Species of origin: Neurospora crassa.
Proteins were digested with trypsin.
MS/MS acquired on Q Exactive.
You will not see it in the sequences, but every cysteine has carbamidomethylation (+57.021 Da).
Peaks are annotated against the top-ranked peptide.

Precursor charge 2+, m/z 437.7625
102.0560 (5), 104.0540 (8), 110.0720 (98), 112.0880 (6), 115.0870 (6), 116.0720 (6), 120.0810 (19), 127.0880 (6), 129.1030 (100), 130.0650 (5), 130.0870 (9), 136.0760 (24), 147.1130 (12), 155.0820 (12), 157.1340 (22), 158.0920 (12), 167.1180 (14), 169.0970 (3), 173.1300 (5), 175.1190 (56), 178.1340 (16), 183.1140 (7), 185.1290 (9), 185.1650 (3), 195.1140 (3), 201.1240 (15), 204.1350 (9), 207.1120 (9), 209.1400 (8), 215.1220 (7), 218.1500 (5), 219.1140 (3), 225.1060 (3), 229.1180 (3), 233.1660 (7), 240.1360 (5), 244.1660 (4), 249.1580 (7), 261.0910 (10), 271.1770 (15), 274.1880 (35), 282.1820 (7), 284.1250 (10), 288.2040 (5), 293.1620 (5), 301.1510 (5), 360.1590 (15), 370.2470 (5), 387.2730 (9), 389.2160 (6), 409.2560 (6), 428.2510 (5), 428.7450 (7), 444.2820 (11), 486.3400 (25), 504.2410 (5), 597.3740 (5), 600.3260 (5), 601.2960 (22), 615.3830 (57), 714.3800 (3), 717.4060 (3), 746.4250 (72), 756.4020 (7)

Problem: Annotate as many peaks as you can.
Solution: 175.12 y(1) +R, 288.20 y(2) +L, 387.27 y(3) +V, 486.34 y(4) +V, 615.38 y(5) +E, 746.43 y(6) +M, 158.09 y(1)-17, 271.18 y(2)-17, 370.25 y(3)-17, 597.37 y(5)-18, 360.16 int MEV, 102.06 immonium E, 104.05 immonium M, 112.09 immonium R-17

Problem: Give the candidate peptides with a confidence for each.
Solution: KMEVVLR 99%

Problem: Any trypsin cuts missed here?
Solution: Total missed: 1 (after K1).